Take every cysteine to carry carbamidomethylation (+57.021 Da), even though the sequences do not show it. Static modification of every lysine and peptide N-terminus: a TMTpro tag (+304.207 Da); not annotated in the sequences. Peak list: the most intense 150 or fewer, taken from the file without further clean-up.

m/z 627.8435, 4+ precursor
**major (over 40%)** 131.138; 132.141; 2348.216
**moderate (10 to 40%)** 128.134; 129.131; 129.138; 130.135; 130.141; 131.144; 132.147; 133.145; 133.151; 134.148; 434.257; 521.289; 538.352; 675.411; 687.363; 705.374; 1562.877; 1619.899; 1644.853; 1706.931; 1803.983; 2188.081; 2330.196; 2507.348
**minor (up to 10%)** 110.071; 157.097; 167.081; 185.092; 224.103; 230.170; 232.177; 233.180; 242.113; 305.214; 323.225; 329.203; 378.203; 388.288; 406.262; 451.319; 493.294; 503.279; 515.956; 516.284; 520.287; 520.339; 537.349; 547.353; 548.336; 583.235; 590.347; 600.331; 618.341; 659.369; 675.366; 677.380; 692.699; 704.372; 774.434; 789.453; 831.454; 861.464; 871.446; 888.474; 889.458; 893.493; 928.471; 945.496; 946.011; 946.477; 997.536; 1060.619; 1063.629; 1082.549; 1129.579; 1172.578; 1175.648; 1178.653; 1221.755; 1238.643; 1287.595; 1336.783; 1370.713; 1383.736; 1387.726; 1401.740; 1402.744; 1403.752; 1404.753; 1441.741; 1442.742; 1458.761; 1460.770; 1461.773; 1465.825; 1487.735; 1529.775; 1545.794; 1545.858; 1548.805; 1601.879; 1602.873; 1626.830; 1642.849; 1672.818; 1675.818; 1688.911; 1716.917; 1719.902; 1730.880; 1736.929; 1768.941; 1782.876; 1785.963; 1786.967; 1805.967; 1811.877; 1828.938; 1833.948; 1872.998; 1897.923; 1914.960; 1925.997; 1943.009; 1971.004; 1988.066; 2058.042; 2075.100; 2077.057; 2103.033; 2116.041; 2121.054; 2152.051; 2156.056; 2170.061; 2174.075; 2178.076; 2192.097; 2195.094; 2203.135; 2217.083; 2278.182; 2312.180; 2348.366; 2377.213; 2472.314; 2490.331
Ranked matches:
1. ESPSPSGPEDKNHSK: 0.99
Intensity explained: 72% | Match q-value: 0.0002 | Residues whose order the peaks leave open: none
Fragment annotation: tag reporter at 131.138, tag reporter at 132.141, b4 at 705.374, y11 at 1803.983, b2 at 521.289, y2 at 538.352, y8 at 1562.877, y9 at 1619.899, tag reporter at 129.138, tag reporter at 128.134, tag reporter at 130.135, tag reporter at 130.141, tag reporter at 133.145, y10 at 1706.931, tag reporter at 129.131, tag reporter at 131.144, tag reporter at 134.148, tag reporter at 133.151, tag reporter at 132.147, b4-H2O at 687.363, b1 at 434.257, y3 at 675.411, a4 at 677.380, y5 at 1221.755, b12 at 1833.948, imm(H) at 110.071, y1 at 451.319, y13 at 1988.066, b6 at 889.458, b7 at 946.477, b2-H2O at 503.279, y6 at 1336.783, y4 at 789.453, intact tag at 305.214, y11-H2O at 1785.963, y10-H2O at 1688.911, int. SP-CO at 157.097, b11 at 1719.902, b10 at 1287.595, int. SP at 185.092, b7-H2O at 928.471, y7 at 1465.825, a13 at 1943.009, y12^2 at 946.011, y9-H2O at 1601.879, y11-H2O 13C at 1786.967, int. PSG-H2O at 224.103, b6-H2O at 871.446, int. SP-H2O at 167.081, a6 at 861.464, b14 at 2058.042, a2 at 493.294, a3 at 590.347, y9-H2O 13C at 1602.873, int. PEDK at 774.434, b13 at 1971.004, y14 at 2075.100, y11-H2O^2 at 893.493, b3-H2O at 600.331, y8-NH3 at 1545.858, int. PSGPED at 583.235, y12-H2O at 1872.998, int. PEDKN at 888.474, y3-H2O^2 at 329.203, b9 at 1172.578, a1 at 406.262, b3 at 618.341, int. DK at 548.336, int. PSG at 242.113, int. KN at 547.353, y2-H2O at 520.339

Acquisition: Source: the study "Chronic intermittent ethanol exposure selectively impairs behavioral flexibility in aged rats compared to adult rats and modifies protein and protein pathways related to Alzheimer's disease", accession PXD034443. The biological material was derived from Rattus norvegicus. Proteins were proteolysed with trypsin. Mass spectrometer: Q Exactive HF.